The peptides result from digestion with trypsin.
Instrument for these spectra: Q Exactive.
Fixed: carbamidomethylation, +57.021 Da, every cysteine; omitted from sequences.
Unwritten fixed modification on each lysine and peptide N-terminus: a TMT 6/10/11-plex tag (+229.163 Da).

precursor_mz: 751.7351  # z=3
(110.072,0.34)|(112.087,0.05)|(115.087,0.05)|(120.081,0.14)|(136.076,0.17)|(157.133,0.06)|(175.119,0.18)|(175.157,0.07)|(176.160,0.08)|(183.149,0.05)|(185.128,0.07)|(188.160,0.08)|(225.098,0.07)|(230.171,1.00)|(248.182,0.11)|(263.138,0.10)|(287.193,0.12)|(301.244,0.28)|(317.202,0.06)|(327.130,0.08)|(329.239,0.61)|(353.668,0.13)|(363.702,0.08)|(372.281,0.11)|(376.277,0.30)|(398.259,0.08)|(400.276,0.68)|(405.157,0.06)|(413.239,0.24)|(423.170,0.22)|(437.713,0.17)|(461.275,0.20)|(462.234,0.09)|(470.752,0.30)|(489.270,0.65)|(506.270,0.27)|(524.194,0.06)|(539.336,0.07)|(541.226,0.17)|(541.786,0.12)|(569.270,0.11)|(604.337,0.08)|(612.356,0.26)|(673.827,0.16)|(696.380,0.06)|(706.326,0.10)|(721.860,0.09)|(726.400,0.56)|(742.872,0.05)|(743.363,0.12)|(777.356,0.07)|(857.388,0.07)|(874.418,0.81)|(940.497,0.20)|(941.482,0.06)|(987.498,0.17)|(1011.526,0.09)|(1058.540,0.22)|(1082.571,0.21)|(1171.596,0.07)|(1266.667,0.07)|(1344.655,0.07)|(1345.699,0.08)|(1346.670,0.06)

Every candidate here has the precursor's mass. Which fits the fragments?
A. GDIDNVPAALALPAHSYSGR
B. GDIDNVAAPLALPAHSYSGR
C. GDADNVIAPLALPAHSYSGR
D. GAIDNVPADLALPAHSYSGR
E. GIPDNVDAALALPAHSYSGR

E fits best. Count of matched b and y ions: 14 for A, 13 for B, 13 for C, 13 for D and 16 for E.

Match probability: 99%
Labelled peaks: 175.119 y1 | 569.270 y5 | 706.326 y6 | 353.668 y6++ | 777.356 y7 | 874.418 y8 | 437.713 y8++ | 987.498 y9 | 1058.540 y10 | 287.193 b1 | 400.276 b2 | 612.356 b4 | 726.400 b5 | 940.497 b7 | 1011.526 b8 | 1082.571 b9 | 857.388 y8-NH3 | 372.281 a2 | 157.133 internal AL-CO | 185.128 internal AL | 225.098 internal HS | 327.130 internal PDN | 541.226 internal PDNVD | 110.072 Imm-H | 112.087 Imm-R-NH3 | 136.076 Imm-Y | 230.171 cleaved tag